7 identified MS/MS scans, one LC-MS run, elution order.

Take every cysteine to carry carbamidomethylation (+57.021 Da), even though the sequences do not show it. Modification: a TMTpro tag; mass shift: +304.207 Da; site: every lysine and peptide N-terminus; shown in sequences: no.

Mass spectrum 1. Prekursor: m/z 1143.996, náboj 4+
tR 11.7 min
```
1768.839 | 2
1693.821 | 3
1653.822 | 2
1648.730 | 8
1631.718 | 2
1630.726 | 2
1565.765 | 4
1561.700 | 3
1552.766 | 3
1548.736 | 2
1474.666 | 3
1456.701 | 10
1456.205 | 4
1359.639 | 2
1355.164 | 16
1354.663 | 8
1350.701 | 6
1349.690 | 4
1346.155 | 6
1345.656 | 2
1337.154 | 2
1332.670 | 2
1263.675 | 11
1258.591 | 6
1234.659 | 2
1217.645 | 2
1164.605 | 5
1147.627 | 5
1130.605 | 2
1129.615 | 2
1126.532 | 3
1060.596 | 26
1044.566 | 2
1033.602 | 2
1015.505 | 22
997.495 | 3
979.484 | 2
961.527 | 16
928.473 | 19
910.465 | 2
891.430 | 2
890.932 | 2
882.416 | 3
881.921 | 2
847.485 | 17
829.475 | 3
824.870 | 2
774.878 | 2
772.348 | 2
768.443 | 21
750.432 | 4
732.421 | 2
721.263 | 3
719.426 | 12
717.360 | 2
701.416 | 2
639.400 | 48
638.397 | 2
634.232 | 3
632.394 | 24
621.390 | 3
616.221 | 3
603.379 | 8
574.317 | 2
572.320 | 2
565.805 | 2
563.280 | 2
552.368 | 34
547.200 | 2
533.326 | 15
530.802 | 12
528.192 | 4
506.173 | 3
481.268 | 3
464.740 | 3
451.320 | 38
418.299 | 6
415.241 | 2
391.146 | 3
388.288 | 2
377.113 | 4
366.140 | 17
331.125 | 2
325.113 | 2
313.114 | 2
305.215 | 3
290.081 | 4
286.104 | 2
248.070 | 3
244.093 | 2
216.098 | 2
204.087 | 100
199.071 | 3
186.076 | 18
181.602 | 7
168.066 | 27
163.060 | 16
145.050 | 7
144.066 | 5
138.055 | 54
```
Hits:
#1 LDVSQN(+1864.63)VSSDTDQSCESTK, fairly high, 90%
Modifications: an N-glycan of composition HexNAc2Hex9 on N6 | Matched intensity: 82%
Peak assignments: 138.06 -> ox HexNAc fragment; 144.07 -> ox HexNAc fragment; 168.07 -> ox HexNAc-2H2O; 186.08 -> ox HexNAc-H2O; 204.09 -> ox HexNAc; 216.10 -> int SQ; 244.09 -> int DQ; 248.07 -> int SC; 290.08 -> int CE; 305.22 -> intact tag; 313.11 -> int DQS-H2O; 331.13 -> int DQS; 366.14 -> ox HexHexNAc; 377.11 -> int SCE; 391.15 -> int SSDT; 418.30 -> b1; 451.32 -> y1; 464.74 -> y5^2; 528.19 -> ox Hex2HexNAc; 533.33 -> b2; 552.37 -> y2; 563.28 -> y7-H2O^2; 621.39 -> y3-H2O; 632.39 -> b3; 639.40 -> y3; 701.42 -> b4-H2O; 719.43 -> b4; 750.43 -> y4-H2O; 768.44 -> y4; 772.35 -> y11-H2O^2; 824.87 -> y12^2; 829.48 -> b5-H2O; 847.49 -> b5; 910.47 -> y5-H2O; 928.47 -> y5; 961.53 -> b6; 997.50 -> y6-H2O; 1015.51 -> y6; 1060.60 -> b7; 1126.53 -> y7-NH3; 1129.62 -> b8-H2O; 1130.61 -> b8-NH3; 1147.63 -> b8; 1217.65 -> b9-NH3; 1234.66 -> b9; 1258.59 -> y8; 1332.67 -> b10-NH3; 1349.69 -> b10; 1354.66 -> Y0^2; 1355.16 -> Y0^2 13C; 1359.64 -> y9; 1456.21 -> Y1^2; 1456.70 -> Y1^2 13C; 1474.67 -> y10; 1548.74 -> b12-NH3; 1561.70 -> y11; 1565.77 -> b12; 1630.73 -> y12-H2O; 1631.72 -> y12-NH3; 1648.73 -> y12; 1693.82 -> b13

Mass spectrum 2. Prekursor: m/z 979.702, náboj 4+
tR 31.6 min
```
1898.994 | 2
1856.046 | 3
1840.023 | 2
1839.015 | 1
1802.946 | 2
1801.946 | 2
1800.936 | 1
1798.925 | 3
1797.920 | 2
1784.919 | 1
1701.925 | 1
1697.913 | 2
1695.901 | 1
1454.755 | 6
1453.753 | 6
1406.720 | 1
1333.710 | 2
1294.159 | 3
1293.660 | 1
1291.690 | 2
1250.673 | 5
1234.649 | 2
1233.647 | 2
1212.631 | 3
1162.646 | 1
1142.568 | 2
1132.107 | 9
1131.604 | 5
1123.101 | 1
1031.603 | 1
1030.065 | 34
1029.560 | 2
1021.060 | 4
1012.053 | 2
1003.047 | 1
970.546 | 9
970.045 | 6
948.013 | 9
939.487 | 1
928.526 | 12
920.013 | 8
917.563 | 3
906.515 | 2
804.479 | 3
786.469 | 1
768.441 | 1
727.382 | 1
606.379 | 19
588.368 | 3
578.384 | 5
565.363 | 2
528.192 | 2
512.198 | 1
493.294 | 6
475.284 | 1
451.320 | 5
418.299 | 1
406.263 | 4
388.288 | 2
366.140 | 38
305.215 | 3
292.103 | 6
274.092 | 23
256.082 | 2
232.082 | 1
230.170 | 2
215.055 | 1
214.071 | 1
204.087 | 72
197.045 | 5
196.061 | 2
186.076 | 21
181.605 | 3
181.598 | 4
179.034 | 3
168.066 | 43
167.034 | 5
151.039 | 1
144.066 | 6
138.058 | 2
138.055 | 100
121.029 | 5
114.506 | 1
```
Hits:
#1 TSIPTINMEN(+2059.73)K, fairly high, 90%
Modifications: an N-glycan of composition HexNAc4Hex5Fuc1NeuAc1 on N10 | Matched intensity: 79%
Peak assignments: 138.06 -> ox HexNAc fragment; 144.07 -> ox HexNAc fragment; 168.07 -> ox HexNAc-2H2O; 186.08 -> ox HexNAc-H2O; 204.09 -> ox HexNAc; 274.09 -> ox NeuAc-H2O; 292.10 -> ox NeuAc; 305.22 -> intact tag; 366.14 -> ox HexHexNAc; 406.26 -> b1; 451.32 -> y1; 475.28 -> b2-H2O; 493.29 -> b2; 512.20 -> ox HexHexNAcFuc; 528.19 -> ox Hex2HexNAc; 565.36 -> y2; 578.38 -> a3; 588.37 -> b3-H2O; 606.38 -> b3; 786.47 -> b5-H2O; 804.48 -> b5; 917.56 -> b6; 928.53 -> Y0^2; 939.49 -> y5; 1030.07 -> Y1^2; 1031.60 -> b7; 1131.60 -> Y2^2; 1132.11 -> Y2^2 13C; 1162.65 -> b8; 1212.63 -> Y3^2; 1233.65 -> y8-NH3; 1234.65 -> y8-NH3 13C; 1250.67 -> y8; 1291.69 -> b9; 1293.66 -> Y4^2; 1294.16 -> Y4^2 13C; 1856.05 -> Y0

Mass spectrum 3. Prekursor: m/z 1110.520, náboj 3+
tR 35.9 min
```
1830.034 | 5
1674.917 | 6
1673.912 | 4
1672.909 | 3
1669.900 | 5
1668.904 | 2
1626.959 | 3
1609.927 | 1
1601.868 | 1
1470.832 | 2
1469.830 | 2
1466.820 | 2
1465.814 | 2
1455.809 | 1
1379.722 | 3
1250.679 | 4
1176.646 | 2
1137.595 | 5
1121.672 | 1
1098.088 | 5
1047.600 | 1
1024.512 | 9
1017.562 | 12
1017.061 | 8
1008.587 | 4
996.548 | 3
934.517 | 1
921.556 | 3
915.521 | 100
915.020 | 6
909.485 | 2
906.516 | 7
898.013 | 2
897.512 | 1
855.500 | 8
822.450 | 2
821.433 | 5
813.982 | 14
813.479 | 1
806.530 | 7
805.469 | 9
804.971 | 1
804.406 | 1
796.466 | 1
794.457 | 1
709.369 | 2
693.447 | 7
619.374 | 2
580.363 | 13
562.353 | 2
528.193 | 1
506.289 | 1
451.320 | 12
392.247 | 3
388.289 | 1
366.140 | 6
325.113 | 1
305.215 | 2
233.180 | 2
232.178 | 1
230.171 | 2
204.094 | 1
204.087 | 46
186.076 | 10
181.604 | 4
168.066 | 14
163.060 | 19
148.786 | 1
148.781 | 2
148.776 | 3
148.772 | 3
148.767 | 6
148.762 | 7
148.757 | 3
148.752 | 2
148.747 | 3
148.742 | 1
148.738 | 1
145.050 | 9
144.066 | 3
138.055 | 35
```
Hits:
#1 SN(+1702.58)LSDLLEK, fairly high, 90%
Modifications: an N-glycan of composition HexNAc2Hex8 on N2 | Matched intensity: 67%
Peak assignments: 138.06 -> ox HexNAc fragment; 144.07 -> ox HexNAc fragment; 168.07 -> ox HexNAc-2H2O; 186.08 -> ox HexNAc-H2O; 204.09 -> ox HexNAc; 305.22 -> intact tag; 366.14 -> ox HexHexNAc; 392.25 -> b1; 451.32 -> y1; 506.29 -> b2; 528.19 -> ox Hex2HexNAc; 562.35 -> y2-H2O; 580.36 -> y2; 619.37 -> b3; 693.45 -> y3; 804.41 -> b5-NH3; 806.53 -> y4; 813.98 -> Y0^2; 821.43 -> b5; 906.52 -> a6; 915.52 -> Y1^2; 921.56 -> y5; 934.52 -> b6; 1008.59 -> y6; 1017.06 -> Y2^2; 1017.56 -> Y2^2 13C; 1047.60 -> b7; 1098.09 -> Y3^2; 1121.67 -> y7; 1176.65 -> b8; 1626.96 -> Y0; 1830.03 -> Y1

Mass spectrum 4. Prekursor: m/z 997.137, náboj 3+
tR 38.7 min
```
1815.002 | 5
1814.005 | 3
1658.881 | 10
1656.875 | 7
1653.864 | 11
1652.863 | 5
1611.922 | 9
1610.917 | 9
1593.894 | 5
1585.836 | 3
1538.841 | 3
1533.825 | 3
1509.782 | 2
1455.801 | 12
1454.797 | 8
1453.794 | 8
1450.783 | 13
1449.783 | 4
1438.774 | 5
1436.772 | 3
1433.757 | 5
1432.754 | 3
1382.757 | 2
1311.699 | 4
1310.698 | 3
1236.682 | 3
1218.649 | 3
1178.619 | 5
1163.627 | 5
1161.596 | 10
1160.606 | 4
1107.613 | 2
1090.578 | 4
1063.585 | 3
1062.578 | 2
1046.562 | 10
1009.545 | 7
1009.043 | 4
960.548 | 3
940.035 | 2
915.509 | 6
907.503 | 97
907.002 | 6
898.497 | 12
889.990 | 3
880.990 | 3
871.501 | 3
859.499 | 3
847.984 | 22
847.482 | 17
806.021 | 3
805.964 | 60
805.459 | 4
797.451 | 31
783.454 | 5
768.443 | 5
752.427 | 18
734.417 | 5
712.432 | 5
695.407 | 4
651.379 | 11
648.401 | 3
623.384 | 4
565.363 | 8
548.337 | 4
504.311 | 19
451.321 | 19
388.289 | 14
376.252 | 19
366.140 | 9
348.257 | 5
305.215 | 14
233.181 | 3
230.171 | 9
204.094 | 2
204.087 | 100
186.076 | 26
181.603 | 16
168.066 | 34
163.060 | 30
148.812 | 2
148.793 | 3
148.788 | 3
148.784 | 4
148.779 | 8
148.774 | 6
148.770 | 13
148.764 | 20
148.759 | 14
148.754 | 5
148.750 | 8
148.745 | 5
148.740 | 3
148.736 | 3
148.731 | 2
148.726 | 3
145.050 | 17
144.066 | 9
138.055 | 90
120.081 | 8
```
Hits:
#1 AQFTFFN(+1378.48)K, fairly high, 90%
Modifications: an N-glycan of composition HexNAc2Hex6 on N7 | Matched intensity: 57%
Peak assignments: 120.08 -> imm. F; 138.06 -> ox HexNAc fragment; 144.07 -> ox HexNAc fragment; 168.07 -> ox HexNAc-2H2O; 186.08 -> ox HexNAc-H2O; 204.09 -> ox HexNAc; 305.22 -> intact tag; 348.26 -> a1; 366.14 -> ox HexHexNAc; 376.25 -> b1; 451.32 -> y1; 504.31 -> b2; 548.34 -> y2-NH3; 565.36 -> y2; 623.38 -> a3; 651.38 -> b3; 695.41 -> y3-NH3; 712.43 -> y3; 734.42 -> b4-H2O; 752.43 -> b4; 805.96 -> Y0^2; 859.50 -> y4; 907.50 -> Y1^2; 960.55 -> y5; 1009.04 -> Y2^2; 1009.55 -> Y2^2 13C; 1046.56 -> b6; 1107.61 -> y6; 1160.61 -> b7; 1218.65 -> y7-NH3; 1610.92 -> Y0; 1611.92 -> Y0 13C; 1814.01 -> Y1; 1815.00 -> Y1 13C

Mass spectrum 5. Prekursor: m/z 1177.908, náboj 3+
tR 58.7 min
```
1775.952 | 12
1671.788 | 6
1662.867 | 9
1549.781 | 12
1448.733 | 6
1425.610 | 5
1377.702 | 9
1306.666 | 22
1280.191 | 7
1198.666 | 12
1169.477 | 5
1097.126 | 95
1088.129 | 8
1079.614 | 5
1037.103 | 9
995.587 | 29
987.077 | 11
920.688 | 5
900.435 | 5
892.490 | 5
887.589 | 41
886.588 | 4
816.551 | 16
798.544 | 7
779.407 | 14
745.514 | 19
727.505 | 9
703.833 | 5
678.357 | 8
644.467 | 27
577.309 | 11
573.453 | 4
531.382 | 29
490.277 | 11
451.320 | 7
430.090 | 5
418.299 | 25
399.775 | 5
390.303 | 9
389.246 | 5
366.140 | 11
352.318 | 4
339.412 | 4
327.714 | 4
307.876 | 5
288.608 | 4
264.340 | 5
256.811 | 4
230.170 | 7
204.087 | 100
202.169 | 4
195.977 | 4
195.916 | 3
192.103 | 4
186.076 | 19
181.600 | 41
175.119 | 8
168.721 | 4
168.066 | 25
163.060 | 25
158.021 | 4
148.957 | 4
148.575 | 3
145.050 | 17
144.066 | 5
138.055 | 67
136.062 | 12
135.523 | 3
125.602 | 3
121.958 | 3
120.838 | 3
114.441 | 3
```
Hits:
#1 LLLTAAPN(+1540.53)LTTSPAFR isolated at M+1, fairly high, 90%
Modifications: an N-glycan of composition HexNAc2Hex7 on N8 | Matched intensity: 64%
Peak assignments: 138.06 -> ox HexNAc fragment; 144.07 -> ox HexNAc fragment; 168.07 -> ox HexNAc-2H2O; 175.12 -> y1; 186.08 -> ox HexNAc-H2O; 204.09 -> ox HexNAc; 366.14 -> ox HexHexNAc; 390.30 -> a1; 418.30 -> b1; 490.28 -> y4; 531.38 -> b2; 577.31 -> y5; 644.47 -> b3; 678.36 -> y6; 727.51 -> b4-H2O; 745.51 -> b4; 779.41 -> y7; 798.54 -> b5-H2O; 816.55 -> b5; 887.59 -> b6; 892.49 -> y8; 995.59 -> Y0^2; 1097.13 -> Y1^2; 1198.67 -> Y2^2

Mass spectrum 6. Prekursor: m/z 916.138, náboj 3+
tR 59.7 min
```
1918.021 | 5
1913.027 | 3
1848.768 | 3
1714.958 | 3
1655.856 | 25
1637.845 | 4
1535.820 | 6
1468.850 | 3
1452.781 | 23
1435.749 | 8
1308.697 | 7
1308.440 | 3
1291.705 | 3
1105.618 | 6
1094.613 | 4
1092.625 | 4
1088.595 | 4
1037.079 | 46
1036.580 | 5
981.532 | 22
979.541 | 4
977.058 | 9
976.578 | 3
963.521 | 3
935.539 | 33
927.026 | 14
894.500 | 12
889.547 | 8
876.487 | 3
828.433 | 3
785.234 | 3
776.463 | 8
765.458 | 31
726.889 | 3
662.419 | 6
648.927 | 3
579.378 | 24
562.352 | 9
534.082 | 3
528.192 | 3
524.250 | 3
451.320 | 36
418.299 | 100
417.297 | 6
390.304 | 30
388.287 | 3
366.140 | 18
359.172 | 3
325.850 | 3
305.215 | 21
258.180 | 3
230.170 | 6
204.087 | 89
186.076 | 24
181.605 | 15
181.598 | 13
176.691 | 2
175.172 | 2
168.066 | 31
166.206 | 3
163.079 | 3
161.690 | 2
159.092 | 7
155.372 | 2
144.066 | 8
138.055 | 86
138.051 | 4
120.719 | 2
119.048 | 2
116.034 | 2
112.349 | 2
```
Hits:
#1 IPFNLSEWQK plus an N-glycan near 876 Da; its composition is open, fairly high, 90%
Peak assignments: 138.06 -> ox HexNAc fragment; 144.07 -> ox HexNAc fragment; 159.09 -> imm. W; 168.07 -> ox HexNAc-2H2O; 186.08 -> ox HexNAc-H2O; 204.09 -> ox HexNAc; 305.22 -> intact tag; 359.17 -> int PFN; 366.14 -> ox HexHexNAc; 390.30 -> a1; 418.30 -> b1; 451.32 -> y1; 528.19 -> ox Hex2HexNAc; 562.35 -> y2-NH3; 579.38 -> y2; 662.42 -> b3; 726.89 -> y9^2; 765.46 -> y3; 776.46 -> b4; 876.49 -> y4-H2O; 889.55 -> b5; 894.50 -> y4; 935.54 -> Y0^2; 963.52 -> y5-H2O; 976.58 -> b6; 981.53 -> y5; 1037.08 -> Y1^2; 1088.60 -> b7-NH3; 1094.61 -> y6; 1105.62 -> b7; 1291.71 -> b8; 1435.75 -> y9-NH3; 1452.78 -> y9

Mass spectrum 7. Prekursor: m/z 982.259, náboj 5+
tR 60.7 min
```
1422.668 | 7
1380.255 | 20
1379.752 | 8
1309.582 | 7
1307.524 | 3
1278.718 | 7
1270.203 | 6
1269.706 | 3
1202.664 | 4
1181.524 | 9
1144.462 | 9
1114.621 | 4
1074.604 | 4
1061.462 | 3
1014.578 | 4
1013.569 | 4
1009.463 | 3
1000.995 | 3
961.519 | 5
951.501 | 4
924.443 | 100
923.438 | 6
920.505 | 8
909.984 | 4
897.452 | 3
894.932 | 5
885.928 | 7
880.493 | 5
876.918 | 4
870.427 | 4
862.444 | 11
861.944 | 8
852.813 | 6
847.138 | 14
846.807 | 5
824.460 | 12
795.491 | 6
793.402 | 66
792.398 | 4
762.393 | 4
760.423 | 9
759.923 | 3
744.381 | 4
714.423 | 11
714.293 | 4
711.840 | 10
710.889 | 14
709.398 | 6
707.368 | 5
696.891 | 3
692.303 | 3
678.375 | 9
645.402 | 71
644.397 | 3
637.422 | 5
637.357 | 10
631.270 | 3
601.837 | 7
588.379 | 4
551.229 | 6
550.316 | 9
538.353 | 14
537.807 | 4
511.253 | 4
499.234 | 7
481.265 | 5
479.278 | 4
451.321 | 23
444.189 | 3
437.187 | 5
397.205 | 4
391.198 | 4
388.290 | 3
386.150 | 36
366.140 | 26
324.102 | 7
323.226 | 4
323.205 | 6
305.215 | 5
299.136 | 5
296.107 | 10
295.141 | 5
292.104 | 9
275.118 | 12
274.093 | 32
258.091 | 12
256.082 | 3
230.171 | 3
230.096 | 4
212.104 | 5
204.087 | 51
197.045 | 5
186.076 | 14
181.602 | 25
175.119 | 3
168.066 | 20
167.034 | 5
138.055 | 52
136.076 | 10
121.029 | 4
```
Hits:
#1 YWGIHLQAFVQNGTVSK carrying about 2351 Da of N-glycan of unsettled composition, fairly high, 90%
Peak assignments: 136.08 -> imm. Y; 138.06 -> ox HexNAc fragment; 168.07 -> ox HexNAc-2H2O; 186.08 -> ox HexNAc-H2O; 204.09 -> ox HexNAc; 305.22 -> intact tag; 366.14 -> ox HexHexNAc; 451.32 -> y1; 481.27 -> b5^2; 537.81 -> b6^2; 538.35 -> y2; 601.84 -> b7^2; 637.36 -> b8^2; 637.42 -> y3; 710.89 -> b9^2; 760.42 -> b10^2; 795.49 -> y5; 824.46 -> b4; 852.81 -> Y0^3; 909.98 -> b13^2; 920.51 -> Y1^3; 951.50 -> b14-H2O^2; 961.52 -> b5; 1074.60 -> b6; 1202.66 -> b7; 1278.72 -> Y0^2; 1380.26 -> Y1^2

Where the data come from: The sample under study is from Mus musculus. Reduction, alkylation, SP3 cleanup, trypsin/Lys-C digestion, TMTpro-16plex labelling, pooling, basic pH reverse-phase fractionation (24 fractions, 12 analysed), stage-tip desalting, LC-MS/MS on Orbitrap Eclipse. Sample details: multiplex: pooled TMTpro-16plex channels of mixed experimental conditions. Protease for the digest: trypsin. Precursors were fragmented using HCD; instrument: Orbitrap Eclipse.